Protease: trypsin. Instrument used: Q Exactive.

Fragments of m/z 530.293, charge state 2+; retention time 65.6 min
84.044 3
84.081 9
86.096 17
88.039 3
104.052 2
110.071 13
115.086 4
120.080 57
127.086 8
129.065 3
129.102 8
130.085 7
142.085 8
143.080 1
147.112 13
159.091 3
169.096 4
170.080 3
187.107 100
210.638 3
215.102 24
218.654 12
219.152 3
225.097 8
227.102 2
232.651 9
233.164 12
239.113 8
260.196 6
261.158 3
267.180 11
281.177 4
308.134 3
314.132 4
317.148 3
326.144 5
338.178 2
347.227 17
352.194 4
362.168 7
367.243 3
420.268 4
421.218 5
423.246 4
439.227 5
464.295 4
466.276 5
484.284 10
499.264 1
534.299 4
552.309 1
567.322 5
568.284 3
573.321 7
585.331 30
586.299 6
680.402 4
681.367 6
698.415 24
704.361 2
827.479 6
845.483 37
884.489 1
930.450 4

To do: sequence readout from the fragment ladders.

The precursor appears at m/z 530.293 with charge 2+; its neutral mass is 1058.571 Da.

The y series is read from the C-terminus and starts from water plus a proton (19.018):
y1 147.112: +128.094 = K
y2 260.196: +113.084 = L/I
y3 347.227: +87.031 = S
y4 484.284: +137.057 = H
y5 585.331: +101.047 = T
y6 698.415: +113.084 = L/I
y7 845.483: +147.068 = F
Delta mass, final y ion to intact peptide (MH+): 214.10 = maybe D + V; order not shown

b series, N-terminal end first, starting from the mass of a proton (1.007):
b2 215.102: +214.095 = maybe D + V; order not shown
b3 362.168: +147.066 = F

Combined: <214.095>FLTHSLK. These steps give only the mass of each gap. L = Leu or Ile.

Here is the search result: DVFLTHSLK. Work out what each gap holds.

DV accounts for the 214.095 gap (calc. 214.095).
Peptide mass: 1058.576 Da (calculated).

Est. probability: 0.99
Explained peaks:
- y1, 147.112
- y2, 260.196
- y3, 347.227
- y4, 484.284
- y5, 585.331
- y6, 698.415
- y7, 845.483
- y7^2, 423.246
- b2, 215.102
- b3, 362.168
- y1-H2O, 129.102
- y1-NH3, 130.085
- y4-H2O, 466.276
- y5-H2O, 567.322
- y6-H2O, 680.402
- y7-H2O, 827.479
- a1, 88.039
- a2, 187.107
- int HS, 225.097
- int FL-CO, 233.164
- int TH, 239.113
- int FL, 261.158
- int THS-H2O, 308.134
- int THS, 326.144
- int HSL, 338.178
- int LTH, 352.194
- int LTHS, 439.227
- int FLTH, 499.264
- K-NH3 immonium, 84.081
- L/I immonium, 86.096
- H immonium, 110.071
- F immonium, 120.080
Likely also present: LPRPPPPEMPESLK/3 at m/z 529.96, with b3 367.243, b4 464.295, y5 573.321, y6 704.361, b8 884.489, y8 930.450